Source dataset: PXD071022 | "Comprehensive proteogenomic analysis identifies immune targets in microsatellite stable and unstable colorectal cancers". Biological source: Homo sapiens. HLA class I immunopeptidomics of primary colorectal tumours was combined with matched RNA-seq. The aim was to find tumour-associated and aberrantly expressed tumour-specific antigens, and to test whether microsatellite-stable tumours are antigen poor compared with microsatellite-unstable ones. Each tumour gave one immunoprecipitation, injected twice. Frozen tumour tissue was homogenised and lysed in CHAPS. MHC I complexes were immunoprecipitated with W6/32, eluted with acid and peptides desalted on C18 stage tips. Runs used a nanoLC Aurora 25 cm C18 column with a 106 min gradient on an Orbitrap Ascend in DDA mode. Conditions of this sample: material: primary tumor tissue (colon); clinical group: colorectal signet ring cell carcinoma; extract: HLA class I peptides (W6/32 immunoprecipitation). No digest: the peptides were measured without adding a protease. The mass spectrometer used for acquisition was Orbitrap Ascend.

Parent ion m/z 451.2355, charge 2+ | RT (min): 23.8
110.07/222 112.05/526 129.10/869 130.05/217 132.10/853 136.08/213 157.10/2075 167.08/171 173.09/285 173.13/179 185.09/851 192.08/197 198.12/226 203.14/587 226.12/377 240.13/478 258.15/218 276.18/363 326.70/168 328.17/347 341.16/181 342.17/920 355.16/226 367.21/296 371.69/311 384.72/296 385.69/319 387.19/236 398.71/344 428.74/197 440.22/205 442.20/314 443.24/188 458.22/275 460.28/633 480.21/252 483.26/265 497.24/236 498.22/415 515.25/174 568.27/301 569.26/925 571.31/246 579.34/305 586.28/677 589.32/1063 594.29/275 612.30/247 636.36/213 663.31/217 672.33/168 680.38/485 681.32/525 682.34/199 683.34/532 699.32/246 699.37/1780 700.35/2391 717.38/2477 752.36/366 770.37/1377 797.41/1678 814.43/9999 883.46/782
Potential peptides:
1. SPQEKEAL	99%
Mods: none; Molecular formula: C38H64N10O15; Theoretical neutral mass: 900.4553 Da; Mass error: +1.3 ppm; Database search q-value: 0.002; Protein match: ADP-ribosylation factor-binding protein GGA2 (GGA2, Q9UJY4); Location: 73-80; Organism: Homo sapiens; Neutral mass: 900.456 Da; Order not fixed by the main ion series: K5-E6
Interpreted peaks:
110.07/222[unknown] 112.05/526[unknown] 129.10/869[unknown] 130.05/217[unknown] 132.10/853[y1] 136.08/213[unknown] 157.10/2075[a2] 167.08/171[b2-H2O] 173.09/285[unknown] 173.13/179[unknown] 185.09/851[b2] 192.08/197[unknown] 198.12/226[internal PQ-CO] 203.14/587[y2] 226.12/377[internal PQ] 240.13/478[internal EK-H2O] 258.15/218[internal EK] 276.18/363[unknown] 326.70/168[unknown] 328.17/347[unknown] 341.16/181[b6-H2O 2+] 342.17/920[unknown] 355.16/226[internal PQE] 367.21/296[unknown] 371.69/311[unknown] 384.72/296[unknown] 385.69/319[b7 2+] 387.19/236[internal EKE] 398.71/344[y7-H2O 2+] 428.74/197[unknown] 440.22/205[unknown] 442.20/314[b4] 443.24/188[unknown] 458.22/275[internal EKEA] 460.28/633[y4] 480.21/252[unknown] 483.26/265[internal PQEK] 497.24/236[unknown] 498.22/415[unknown] 515.25/174[internal QEKE] 568.27/301[unknown] 569.26/925[unknown] 571.31/246[y5-H2O] 579.34/305[unknown] 586.28/677[unknown] 589.32/1063[y5] 594.29/275[unknown] 612.30/247[internal PQEKE] 636.36/213[unknown] 663.31/217[unknown] 672.33/168[unknown] 680.38/485[unknown] 681.32/525[b6-H2O] 682.34/199[unknown] 683.34/532[internal PQEKEA] 699.32/246[unknown] 699.37/1780[y6-H2O] 700.35/2391[y6-NH3] 717.38/2477[y6] 752.36/366[b7-H2O] 770.37/1377[b7] 797.41/1678[y7-NH3] 814.43/9999[y7] 883.46/782[unknown]